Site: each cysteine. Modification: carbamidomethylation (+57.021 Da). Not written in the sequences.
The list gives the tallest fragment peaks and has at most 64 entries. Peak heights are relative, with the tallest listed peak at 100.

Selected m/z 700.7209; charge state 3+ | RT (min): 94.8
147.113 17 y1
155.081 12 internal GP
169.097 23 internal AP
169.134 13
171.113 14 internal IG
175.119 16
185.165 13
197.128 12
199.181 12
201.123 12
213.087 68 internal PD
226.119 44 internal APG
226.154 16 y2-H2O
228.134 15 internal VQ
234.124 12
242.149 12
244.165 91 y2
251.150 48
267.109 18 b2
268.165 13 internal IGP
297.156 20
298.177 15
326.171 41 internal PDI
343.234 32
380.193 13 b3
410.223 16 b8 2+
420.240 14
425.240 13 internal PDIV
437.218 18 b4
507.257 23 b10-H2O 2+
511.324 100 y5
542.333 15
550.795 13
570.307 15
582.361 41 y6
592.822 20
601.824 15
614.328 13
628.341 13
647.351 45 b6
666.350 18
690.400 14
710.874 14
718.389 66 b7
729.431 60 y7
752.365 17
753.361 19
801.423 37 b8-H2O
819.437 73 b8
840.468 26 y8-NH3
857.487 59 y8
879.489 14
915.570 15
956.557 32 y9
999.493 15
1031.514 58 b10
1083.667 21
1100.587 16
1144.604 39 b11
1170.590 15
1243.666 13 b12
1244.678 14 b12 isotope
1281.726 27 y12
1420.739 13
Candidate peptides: {"HEIGPIATPDIVQFAPGLPK": "99%"}
Chemical formula: C98H154N24O27
Theoretical neutral mass: 2099.1415 Da
Mass error: -0.3 ppm
Measured neutral mass: 2099.141 Da
Order taken from the database: H1-E2, P5-I6, P9-D10, P16-L18

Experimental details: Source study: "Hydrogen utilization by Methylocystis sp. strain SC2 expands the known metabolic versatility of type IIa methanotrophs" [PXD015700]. Sample species: Methylocystis hydrogenophila. Experimental condition: strain: SC2; material: cells. The digesting enzyme was trypsin. The data come from Q Exactive.